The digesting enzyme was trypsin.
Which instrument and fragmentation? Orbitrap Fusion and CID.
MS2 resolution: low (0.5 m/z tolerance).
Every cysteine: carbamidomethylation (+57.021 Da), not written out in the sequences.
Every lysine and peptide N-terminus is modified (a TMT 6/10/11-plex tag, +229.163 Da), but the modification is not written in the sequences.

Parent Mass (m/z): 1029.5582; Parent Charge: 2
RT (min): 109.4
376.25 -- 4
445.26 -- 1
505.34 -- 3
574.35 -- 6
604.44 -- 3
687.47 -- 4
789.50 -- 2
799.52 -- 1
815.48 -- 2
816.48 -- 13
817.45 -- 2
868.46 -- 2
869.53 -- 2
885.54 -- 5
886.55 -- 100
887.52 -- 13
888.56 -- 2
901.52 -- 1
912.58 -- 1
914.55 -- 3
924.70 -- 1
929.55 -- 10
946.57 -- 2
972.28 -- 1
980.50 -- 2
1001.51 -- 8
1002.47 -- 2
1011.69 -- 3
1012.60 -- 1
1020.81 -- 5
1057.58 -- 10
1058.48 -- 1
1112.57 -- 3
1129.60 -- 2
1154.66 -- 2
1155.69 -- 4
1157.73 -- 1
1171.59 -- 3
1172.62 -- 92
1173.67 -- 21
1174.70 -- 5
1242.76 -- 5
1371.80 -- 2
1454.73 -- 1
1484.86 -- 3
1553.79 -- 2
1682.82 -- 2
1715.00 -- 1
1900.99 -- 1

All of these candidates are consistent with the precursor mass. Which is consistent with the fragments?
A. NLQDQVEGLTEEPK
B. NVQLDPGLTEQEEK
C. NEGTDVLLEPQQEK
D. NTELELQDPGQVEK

Option D: NTELELQDPGQVEK.

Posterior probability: 0.99
Ion assignments:
376.25 y1
505.34 y2
604.44 y3
789.50 y5
886.55 y6
1001.51 y7
1129.60 y8
1242.76 y9
1371.80 y10
1484.86 y11
445.26 b2
574.35 b3
687.47 b4
816.48 b5
929.55 b6
1057.58 b7
1172.62 b8
1454.73 b11
1553.79 b12
1112.57 y8-NH3
1154.66 b8-H2O
1155.69 b8-NH3
1020.81 prec-H2O²⁺
817.45 b5 iso1
887.52 y6 iso1
1002.47 y7 iso1
1058.48 b7 iso1
1173.67 b8 iso1